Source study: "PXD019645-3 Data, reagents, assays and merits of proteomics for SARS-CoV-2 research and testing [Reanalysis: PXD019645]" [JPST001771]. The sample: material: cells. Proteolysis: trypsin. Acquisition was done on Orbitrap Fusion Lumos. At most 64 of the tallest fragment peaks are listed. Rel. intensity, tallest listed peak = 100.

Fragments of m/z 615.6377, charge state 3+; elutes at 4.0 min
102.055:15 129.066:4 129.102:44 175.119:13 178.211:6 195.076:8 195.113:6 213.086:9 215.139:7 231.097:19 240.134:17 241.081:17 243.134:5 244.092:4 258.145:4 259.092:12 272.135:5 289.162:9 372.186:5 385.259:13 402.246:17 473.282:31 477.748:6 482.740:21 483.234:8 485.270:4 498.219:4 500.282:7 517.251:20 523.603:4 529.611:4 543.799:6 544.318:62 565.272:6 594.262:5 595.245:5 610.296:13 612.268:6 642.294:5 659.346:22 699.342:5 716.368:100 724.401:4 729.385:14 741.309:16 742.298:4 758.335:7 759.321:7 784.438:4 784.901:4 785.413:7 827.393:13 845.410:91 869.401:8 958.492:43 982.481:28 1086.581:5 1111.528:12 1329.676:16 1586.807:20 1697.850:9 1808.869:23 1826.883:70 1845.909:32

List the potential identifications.
  EEEKNEKLEGDAALNR (99%)

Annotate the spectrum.
175.119 y1 +R
289.162 y2 +N
402.246 y3 +L
473.282 y4 +A
544.318 y5 +A
659.346 y6 +D
716.368 y7 +G
845.410 y8 +E
958.492 y9 +L
1086.581 y10 +K
543.799 y10^2
1329.676 y12 +NE
729.385 y13^2 +K
1586.807 y14 +E
529.611 y14^3
259.092 b2 +EE
759.321 b6
565.272 b9^2 +KLE
272.135 y2-NH3
699.342 y7-NH3
827.393 y8-H2O
784.901 y14-H2O^2
1697.850 y15-H2O
241.081 b2-H2O
498.219 b4-H2O
612.268 b5-H2O
741.309 b6-H2O
869.401 b7-H2O
982.481 b8-H2O
1111.528 b9-H2O
642.294 b11-H2O^2
102.055 a1
231.097 a2
215.139 internal LE-CO
240.134 internal EK-H2O
243.134 internal LE
244.092 internal NE
258.145 internal EK
372.186 internal EKN
485.270 internal NEKL
500.282 internal KNEK